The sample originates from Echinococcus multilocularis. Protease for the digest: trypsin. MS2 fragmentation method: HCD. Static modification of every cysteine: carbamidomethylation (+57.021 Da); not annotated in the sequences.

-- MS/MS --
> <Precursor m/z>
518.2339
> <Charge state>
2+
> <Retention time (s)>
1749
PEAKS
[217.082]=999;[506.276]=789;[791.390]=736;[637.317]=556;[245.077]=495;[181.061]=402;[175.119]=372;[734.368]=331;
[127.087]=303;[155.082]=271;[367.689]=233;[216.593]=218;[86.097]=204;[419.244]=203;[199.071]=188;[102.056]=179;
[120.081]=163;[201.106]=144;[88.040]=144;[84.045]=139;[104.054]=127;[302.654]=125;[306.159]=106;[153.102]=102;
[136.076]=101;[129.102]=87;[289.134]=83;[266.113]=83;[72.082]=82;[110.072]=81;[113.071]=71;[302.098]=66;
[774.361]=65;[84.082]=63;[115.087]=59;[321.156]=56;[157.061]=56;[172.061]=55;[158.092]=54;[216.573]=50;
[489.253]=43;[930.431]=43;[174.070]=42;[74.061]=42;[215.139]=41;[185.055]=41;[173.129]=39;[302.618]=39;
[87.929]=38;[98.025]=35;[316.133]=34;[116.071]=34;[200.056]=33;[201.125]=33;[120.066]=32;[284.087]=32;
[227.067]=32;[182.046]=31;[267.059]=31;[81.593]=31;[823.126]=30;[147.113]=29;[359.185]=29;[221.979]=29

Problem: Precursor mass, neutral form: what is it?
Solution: Neutral mass = 2 × (m/z − 1.00728) = 1034.453 Da.

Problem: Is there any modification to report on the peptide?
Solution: No.

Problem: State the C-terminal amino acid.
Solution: That is arginine (R).

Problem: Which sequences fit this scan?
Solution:
- DEGPMSLMR (confidence 99%)

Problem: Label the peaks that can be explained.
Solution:
m/z 84.045: imm(E-H2O)
m/z 86.097: imm(L/I)
m/z 88.040: a1
m/z 102.056: imm(E)
m/z 104.054: imm(M)
m/z 127.087: internal-GP-CO
m/z 155.082: internal-GP
m/z 158.092: y1-NH3
m/z 173.129: internal-SL-CO
m/z 175.119: y1
m/z 201.125: internal-SL
m/z 217.082: a2
m/z 227.067: b2-H2O
m/z 245.077: b2
m/z 284.087: b3-H2O
m/z 289.134: y2-NH3
m/z 302.098: b3
m/z 306.159: y2
m/z 316.133: internal-PMS
m/z 367.689: y6²⁺
m/z 419.244: y3
m/z 489.253: y4-NH3
m/z 506.276: y4
m/z 637.317: y5
m/z 734.368: y6
m/z 774.361: y7-NH3
m/z 791.390: y7

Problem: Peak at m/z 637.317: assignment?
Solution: m/z 637.317 represents y5, namely the last 5 residues (MSLMR), charge 1+.

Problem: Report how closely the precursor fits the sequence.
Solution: By calculation the m/z is 518.2335, which means an error of +0.7 ppm.

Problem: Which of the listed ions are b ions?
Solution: b2 and b3.